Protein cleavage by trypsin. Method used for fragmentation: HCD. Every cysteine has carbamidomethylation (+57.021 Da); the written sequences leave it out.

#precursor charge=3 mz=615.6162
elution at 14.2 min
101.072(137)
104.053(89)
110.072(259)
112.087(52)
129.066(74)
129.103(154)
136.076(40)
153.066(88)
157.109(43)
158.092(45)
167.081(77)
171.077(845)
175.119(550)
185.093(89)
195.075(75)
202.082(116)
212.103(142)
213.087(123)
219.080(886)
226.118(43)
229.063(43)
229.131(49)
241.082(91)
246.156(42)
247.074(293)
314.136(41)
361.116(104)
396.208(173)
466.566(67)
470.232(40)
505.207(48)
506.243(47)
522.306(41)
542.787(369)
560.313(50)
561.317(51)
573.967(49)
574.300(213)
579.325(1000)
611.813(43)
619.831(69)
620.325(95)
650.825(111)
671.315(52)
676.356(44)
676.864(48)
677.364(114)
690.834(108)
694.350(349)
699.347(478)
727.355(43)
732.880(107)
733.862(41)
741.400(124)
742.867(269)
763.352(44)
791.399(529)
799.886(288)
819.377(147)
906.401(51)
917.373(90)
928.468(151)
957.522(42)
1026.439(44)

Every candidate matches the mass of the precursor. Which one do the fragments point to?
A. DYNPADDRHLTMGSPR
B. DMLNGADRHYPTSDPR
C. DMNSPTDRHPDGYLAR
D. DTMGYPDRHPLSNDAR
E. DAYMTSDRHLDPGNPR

(C)
Matched b and y ion counts: 1 for A, 3 for B, 16 for C, 2 for D and 1 for E.

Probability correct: 99%
Peak assignments: {"imm(M)": 104.053, "imm(H)": 110.072, "imm(R-NH3)": 112.087, "imm(Y)": 136.076, "y1-H2O+": 157.109, "y1-NH3+": 158.092, "SP-H2O internal": 167.081, "y1+": 175.119, "SP internal": 185.093, "NS internal": 202.082, "PD internal": 213.087, "a2+": 219.080, "b2-H2O+": 229.063, "y2-NH3+": 229.131, "y2+": 246.156, "b2+": 247.074, "PTD internal": 314.136, "b3+": 361.116, "y7++": 396.208, "PTDR internal": 470.232, "DRHP internal": 506.243, "y4+": 522.306, "y9++": 542.787, "y5+": 579.325, "y11++": 650.825, "y12-NH3++": 690.834, "y6+": 694.350, "y12++": 699.347, "y13-H2O++": 733.862, "y13++": 742.867, "y7+": 791.399, "y14++": 799.886, "b8+": 917.373, "y8+": 928.468}